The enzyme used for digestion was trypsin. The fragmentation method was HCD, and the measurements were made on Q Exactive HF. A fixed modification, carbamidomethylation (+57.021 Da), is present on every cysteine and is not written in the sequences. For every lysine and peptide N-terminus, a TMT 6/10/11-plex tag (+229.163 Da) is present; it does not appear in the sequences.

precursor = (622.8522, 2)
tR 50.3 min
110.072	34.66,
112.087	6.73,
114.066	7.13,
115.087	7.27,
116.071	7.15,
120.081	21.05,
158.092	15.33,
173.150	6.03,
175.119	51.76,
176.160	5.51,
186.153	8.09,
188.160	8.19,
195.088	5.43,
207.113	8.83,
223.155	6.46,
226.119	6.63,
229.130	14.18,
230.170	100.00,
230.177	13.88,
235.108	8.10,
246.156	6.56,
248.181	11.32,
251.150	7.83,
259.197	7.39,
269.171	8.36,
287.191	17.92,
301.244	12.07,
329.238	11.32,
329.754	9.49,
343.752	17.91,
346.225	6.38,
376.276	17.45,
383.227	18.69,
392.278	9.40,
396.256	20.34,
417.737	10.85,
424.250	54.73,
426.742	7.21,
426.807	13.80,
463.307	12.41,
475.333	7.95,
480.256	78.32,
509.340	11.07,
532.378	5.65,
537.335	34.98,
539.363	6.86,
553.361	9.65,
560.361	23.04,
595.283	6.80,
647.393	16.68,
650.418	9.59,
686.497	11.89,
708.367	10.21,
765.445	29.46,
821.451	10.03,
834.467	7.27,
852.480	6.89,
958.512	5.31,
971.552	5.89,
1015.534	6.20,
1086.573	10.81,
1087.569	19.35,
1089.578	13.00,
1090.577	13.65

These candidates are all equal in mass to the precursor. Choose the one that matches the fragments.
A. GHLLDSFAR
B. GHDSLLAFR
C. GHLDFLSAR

A; GHLLDSFAR. b and y ions matched: 15 for A, 7 for B and 8 for C.

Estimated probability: 99%
Annotation: intact tag 230.170, y_4 480.256, b_2 424.250, y_1 175.119, b_3 537.335, imm(H) 110.072, b_5 765.445, imm(F) 120.081, a_2 396.256, b_5++ 383.227, b_1 287.191, y_1-NH3 158.092, y_2-NH3 229.130, a_3 509.340, b_6-H2O++ 417.737, y_6 708.367, y_7 821.451, b_4 650.418, SF-CO internal 207.113, SF internal 235.108, HL internal 251.150, a_1 259.197, b_6-H2O 834.467, b_6++ 426.742, b_6 852.480, y_5 595.283, imm(R-NH3) 112.087, y_2 246.156, HL-CO internal 223.155, y_8 958.512